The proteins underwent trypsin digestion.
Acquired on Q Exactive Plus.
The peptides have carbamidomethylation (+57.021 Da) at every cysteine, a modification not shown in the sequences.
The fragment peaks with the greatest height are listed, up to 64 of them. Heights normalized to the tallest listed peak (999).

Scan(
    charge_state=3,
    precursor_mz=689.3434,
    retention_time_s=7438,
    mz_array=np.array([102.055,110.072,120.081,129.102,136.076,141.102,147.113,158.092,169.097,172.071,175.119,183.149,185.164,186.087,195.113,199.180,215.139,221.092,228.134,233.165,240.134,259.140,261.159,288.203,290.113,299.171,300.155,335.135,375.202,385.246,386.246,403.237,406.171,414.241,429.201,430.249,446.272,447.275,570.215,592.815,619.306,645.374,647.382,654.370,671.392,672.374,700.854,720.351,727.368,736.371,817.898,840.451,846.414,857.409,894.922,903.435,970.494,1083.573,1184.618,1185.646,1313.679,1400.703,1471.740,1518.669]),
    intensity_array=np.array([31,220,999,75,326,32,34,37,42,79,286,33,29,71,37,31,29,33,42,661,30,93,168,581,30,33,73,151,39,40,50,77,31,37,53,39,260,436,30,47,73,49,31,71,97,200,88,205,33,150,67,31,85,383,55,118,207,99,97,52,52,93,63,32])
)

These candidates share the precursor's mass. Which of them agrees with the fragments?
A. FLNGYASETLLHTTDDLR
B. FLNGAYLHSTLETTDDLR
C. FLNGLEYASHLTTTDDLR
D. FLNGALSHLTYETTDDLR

Answer: A
Count of matched b and y ions: 19 for A, 12 for B, 10 for C and 11 for D.

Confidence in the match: firm, 99%
Identified fragments:
175.119: y_1
288.203: y_2
619.306: y_5
720.351: y_6
857.409: y_7
970.494: y_8
1083.573: y_9
1184.618: y_10
592.815: y_10++
1313.679: y_11
1400.703: y_12
700.854: y_12++
1471.740: y_13
736.371: y_13++
817.898: y_14++
846.414: y_15++
903.435: y_16++
261.159: b_2
375.202: b_3
158.092: y_1-NH3
727.368: y_13-H2O++
894.922: y_16-NH3++
233.165: a_2
172.071: internal NG
215.139: internal TL
221.092: internal GY
228.134: internal LN
335.135: internal NGY
406.171: internal NGYA
102.055: Imm-E
110.072: Imm-H
120.081: Imm-F
136.076: Imm-Y